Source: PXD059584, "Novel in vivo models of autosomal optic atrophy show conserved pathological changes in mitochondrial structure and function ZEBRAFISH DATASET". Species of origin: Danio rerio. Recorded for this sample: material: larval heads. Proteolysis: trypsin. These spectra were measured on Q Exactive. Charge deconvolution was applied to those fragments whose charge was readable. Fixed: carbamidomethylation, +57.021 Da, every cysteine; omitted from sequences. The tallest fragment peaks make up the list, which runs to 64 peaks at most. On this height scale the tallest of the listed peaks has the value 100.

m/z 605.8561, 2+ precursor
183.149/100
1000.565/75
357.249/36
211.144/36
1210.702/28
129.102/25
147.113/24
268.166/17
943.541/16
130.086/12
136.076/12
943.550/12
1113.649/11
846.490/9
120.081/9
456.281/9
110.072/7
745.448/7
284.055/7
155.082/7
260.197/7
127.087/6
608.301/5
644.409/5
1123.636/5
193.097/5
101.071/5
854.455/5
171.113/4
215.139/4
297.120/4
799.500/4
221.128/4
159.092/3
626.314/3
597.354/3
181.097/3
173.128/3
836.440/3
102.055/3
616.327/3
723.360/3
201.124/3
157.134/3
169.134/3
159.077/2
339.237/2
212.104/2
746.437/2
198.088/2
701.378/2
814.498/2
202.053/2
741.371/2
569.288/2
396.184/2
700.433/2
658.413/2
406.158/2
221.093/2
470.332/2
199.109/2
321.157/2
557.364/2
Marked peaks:
- y1, 147.113
- y2, 260.197
- y3, 357.249
- y4, 470.332
- y5, 557.364
- y7, 745.448
- y8, 846.490
- y9, 943.550
- y10, 1000.565
- y11, 1113.649
- b2, 211.144
- b3, 268.166
- b8, 741.371
- b9, 854.455
- y1-H2O, 129.102
- y1-NH3, 130.086
- y3-H2O, 339.237
- b8-H2O, 723.360
- b9-H2O, 836.440
- a2, 183.149
- prec, 1210.702
- GP-CO internal, 127.087
- GP internal, 155.082
- LG internal, 171.113
- SL-CO internal, 173.128
- PT-H2O internal, 181.097
- PT internal, 199.109
- SL internal, 201.124
Top candidate: PLGPTTSSLPLK [0.99]
Mods: none
Theoretical neutral mass: 1209.6969 Da
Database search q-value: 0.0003
From protein: Envoplakin (evplb, A0AC58J0P1)
Protein's organism: Danio rerio
Measured neutral mass: 1209.698 Da